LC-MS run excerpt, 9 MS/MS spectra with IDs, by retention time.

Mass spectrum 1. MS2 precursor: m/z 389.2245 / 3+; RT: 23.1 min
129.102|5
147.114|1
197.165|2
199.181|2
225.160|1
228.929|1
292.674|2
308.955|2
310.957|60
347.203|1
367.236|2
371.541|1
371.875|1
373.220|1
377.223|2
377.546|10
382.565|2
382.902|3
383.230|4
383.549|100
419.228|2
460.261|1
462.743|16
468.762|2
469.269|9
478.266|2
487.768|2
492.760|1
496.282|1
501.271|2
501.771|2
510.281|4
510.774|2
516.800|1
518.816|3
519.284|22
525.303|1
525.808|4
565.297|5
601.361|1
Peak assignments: 147.114 = y1, 478.266 = y4, 565.297 = y5, 347.203 = y6^2, 419.228 = y8^2, 462.743 = y9^2, 519.284 = y10^2, 601.361 = b6, 510.281 = b10^2, 129.102 = y1-18, 460.261 = y4-18, 510.774 = y10-17^2, 225.160 = b2-17, 292.674 = b6-17^2, 501.271 = b10-18^2, 501.771 = b10-17^2, 383.549 = prec-17^3
Top hit: KISSGKSSPFK (99%)
Precursor mass error: +1.2 ppm | Precursor neutral mass: 1164.652 Da

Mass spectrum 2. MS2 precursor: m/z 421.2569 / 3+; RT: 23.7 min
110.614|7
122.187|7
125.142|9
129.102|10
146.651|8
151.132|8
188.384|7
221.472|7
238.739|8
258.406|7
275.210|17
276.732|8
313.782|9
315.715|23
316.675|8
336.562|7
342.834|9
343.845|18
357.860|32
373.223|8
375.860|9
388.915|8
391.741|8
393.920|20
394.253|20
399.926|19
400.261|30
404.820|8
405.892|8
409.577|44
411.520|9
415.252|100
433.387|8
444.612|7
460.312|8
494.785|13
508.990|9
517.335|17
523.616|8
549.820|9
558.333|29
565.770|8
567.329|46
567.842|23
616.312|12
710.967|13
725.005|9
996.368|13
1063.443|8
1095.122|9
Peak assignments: 275.210 = y2, 517.335 = y4, 315.715 = y5^2, 567.329 = y9^2, 316.675 = b5^2, 373.223 = b6^2, 558.333 = b9^2, 129.102 = y1-18, 549.820 = b9-17^2, 399.926 = prec-64^3, 415.252 = prec-18^3
Top hit: KIM[Oxidation]KDILEKK (95%)
Precursor mass error: +1.0 ppm | Precursor neutral mass: 1260.749 Da

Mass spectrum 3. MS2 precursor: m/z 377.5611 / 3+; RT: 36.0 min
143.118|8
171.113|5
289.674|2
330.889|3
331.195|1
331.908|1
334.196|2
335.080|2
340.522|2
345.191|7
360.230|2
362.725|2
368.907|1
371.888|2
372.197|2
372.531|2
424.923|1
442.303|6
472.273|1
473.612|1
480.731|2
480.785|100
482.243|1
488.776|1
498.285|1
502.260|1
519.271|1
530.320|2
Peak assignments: 442.303 = y4, 480.785 = y8^2, 530.320 = y9^2, 171.113 = b2, 345.191 = b6^2, 143.118 = a2, 371.888 = prec-17^3, 519.271 = int. YRAQ
Top hit: AVYRAQPVVK (90%)
Precursor mass error: +0.6 ppm | Precursor neutral mass: 1129.661 Da

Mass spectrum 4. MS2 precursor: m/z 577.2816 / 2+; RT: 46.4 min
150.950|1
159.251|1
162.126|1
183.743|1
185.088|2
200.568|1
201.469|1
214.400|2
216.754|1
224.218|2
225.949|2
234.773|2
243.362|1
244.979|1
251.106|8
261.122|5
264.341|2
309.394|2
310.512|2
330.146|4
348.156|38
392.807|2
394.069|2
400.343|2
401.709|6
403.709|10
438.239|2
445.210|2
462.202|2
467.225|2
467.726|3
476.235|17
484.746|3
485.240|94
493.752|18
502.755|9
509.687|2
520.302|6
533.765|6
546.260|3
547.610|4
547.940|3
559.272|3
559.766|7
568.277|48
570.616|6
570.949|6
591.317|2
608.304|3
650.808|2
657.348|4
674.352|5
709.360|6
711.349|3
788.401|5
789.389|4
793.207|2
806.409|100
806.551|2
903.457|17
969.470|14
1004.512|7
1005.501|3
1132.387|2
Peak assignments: 251.106 = y2, 608.304 = y5, 709.360 = y6, 806.409 = y7, 403.709 = y7^2, 969.470 = y8, 485.240 = y8^2, 533.765 = y9^2, 348.156 = b3, 445.210 = b4, 546.260 = b5, 674.352 = b6, 903.457 = b8, 1004.512 = b9, 502.755 = b9^2, 462.202 = y4-18, 788.401 = y7-18, 789.389 = y7-17, 476.235 = y8-18^2, 330.146 = b3-18, 493.752 = b9-18^2, 568.277 = prec-18^2, 261.122 = int. PY
Top hit: SPYPTKTQTM (99%)
Precursor mass error: +0.1 ppm | Precursor neutral mass: 1152.549 Da

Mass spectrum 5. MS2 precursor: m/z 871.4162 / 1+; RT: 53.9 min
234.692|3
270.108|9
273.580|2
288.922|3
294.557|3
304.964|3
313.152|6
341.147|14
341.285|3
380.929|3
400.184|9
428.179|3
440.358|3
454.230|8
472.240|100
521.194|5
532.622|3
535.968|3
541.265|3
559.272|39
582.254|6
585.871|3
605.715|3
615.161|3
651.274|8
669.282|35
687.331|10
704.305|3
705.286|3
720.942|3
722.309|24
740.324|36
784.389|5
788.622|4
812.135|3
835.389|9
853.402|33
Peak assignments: 472.240 = y5, 559.272 = y6, 687.331 = y7, 784.389 = y8, 313.152 = b3, 400.184 = b4, 669.282 = b7, 740.324 = b8, 454.230 = y5-18, 541.265 = y6-18, 651.274 = b7-18, 722.309 = b8-18, 853.402 = prec-18, 270.108 = int. PGD, 341.147 = int. PGDA, 582.254 = int. PQSPGD
Top hit: SPQSPGDAL (99%)
Precursor mass error: +0.7 ppm | Precursor neutral mass: 870.409 Da

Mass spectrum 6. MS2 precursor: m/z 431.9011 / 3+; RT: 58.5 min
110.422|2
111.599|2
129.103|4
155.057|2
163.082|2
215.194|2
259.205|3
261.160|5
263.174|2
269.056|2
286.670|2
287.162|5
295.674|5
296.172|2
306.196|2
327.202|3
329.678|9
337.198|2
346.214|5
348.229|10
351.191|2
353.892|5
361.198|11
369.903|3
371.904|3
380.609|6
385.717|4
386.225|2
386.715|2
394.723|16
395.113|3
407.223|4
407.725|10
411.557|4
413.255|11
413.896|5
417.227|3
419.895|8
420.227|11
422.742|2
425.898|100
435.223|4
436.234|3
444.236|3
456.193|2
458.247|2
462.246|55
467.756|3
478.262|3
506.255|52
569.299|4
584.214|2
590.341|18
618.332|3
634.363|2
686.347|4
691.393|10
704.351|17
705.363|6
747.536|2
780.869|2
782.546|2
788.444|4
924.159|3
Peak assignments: 361.198 = y2, 462.246 = y3, 590.341 = y4, 295.674 = y4^2, 691.393 = y5, 788.444 = y6, 394.723 = y6^2, 569.299 = y9^2, 435.223 = b3, 506.255 = b4, 704.351 = b6, 444.236 = y3-18, 286.670 = y4-18^2, 287.162 = y4-17^2, 337.198 = y5-18^2, 385.717 = y6-18^2, 686.347 = b6-18, 407.725 = b7-18^2, 458.247 = b8-18^2, 407.223 = a3, 478.262 = a4, 425.898 = prec-18^3, 327.202 = int. PTK
Top hit: RMFAPTKTWR (99%)
Precursor mass error: +0.2 ppm | Precursor neutral mass: 1292.681 Da

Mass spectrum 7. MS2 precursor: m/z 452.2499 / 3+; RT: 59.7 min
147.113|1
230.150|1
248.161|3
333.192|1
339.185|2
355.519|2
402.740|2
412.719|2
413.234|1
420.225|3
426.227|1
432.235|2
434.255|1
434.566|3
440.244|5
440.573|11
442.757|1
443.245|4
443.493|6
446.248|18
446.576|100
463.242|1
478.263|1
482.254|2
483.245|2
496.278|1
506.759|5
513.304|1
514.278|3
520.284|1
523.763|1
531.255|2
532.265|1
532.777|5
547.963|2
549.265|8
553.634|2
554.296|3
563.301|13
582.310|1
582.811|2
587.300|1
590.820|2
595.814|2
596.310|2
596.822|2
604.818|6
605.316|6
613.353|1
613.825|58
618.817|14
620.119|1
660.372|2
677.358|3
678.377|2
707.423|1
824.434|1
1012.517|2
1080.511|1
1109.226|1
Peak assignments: 147.113 = y1, 333.192 = y2, 420.225 = y3, 549.265 = y4, 677.358 = y5, 339.185 = y5^2, 824.434 = y6, 412.719 = y6^2, 463.242 = y7^2, 1012.517 = y8, 506.759 = y8^2, 563.301 = y9^2, 613.825 = y10^2, 230.150 = b2, 678.377 = b6, 604.818 = b10^2, 531.255 = y4-18, 554.296 = y9-18^2, 605.316 = y10-17^2, 513.304 = b5-18, 660.372 = b6-18, 595.814 = b10-18^2, 596.310 = b10-17^2, 446.248 = prec-18^3, 446.576 = prec-17^3
Top hit: KTLSTFKESWK (99%)
Precursor mass error: -1.0 ppm | Precursor neutral mass: 1353.728 Da

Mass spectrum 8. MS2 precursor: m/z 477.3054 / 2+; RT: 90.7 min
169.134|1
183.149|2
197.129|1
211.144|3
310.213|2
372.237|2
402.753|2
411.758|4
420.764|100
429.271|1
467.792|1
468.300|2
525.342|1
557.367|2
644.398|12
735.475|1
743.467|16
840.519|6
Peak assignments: 429.271 = y4, 557.367 = y5, 644.398 = y6, 743.467 = y7, 372.237 = y7^2, 840.519 = y8, 420.764 = y8^2, 211.144 = b2, 310.213 = b3, 525.342 = b5, 735.475 = b7, 411.758 = b8^2, 402.753 = b8-18^2, 183.149 = a2, 468.300 = prec-18^2, 169.134 = int. PV-28, 197.129 = int. PV
Top hit: IPVSKPLSL (99%)
Precursor mass error: +0.6 ppm | Precursor neutral mass: 952.596 Da

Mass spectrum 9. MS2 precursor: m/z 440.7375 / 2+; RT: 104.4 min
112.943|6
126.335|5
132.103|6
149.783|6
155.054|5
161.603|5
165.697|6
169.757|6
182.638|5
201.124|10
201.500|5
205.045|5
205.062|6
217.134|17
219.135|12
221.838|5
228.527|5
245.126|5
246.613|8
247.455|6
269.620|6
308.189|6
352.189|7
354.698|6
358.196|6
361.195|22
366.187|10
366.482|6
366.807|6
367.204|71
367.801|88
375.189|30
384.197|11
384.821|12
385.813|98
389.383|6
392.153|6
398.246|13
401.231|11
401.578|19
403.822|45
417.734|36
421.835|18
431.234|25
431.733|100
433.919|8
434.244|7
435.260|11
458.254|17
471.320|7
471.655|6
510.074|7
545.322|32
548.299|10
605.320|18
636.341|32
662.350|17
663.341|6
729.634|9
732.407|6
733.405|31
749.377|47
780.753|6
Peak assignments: 132.103 = y1, 219.135 = y2, 636.341 = y6, 733.405 = y7, 367.204 = y7^2, 245.126 = b2, 401.231 = b3, 548.299 = b4, 605.320 = b5, 662.350 = b6, 749.377 = b7, 375.189 = b7^2, 201.124 = y2-18, 358.196 = y7-18^2, 384.197 = b3-17, 366.187 = b7-18^2, 217.134 = a2, 431.733 = prec-18^2, 458.254 = int. PRFG
Top hit: FPRFGGSL (99%)
Precursor mass error: +0.2 ppm | Precursor neutral mass: 879.460 Da

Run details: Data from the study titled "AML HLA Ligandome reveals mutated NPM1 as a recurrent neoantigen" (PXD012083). Material from Homo sapiens was analysed. Cell lysis, HLA class I capture with W6/32 or HLA-DR capture with L243 on Protein A Sepharose, acetic acid elution, MWCO filtration, C18 StageTip desalting; nanoLC-MS/MS on in-house C18 columns, Orbitrap Elite (patients) or Fusion Lumos (cell lines). Sample conditions: material: peripheral blood mononuclear cells; clinical group: acute myeloid leukemia; extract: HLA-bound peptides (immunoprecipitation). No protease digestion was performed before the peptides were measured. Peptides were fragmented with CID.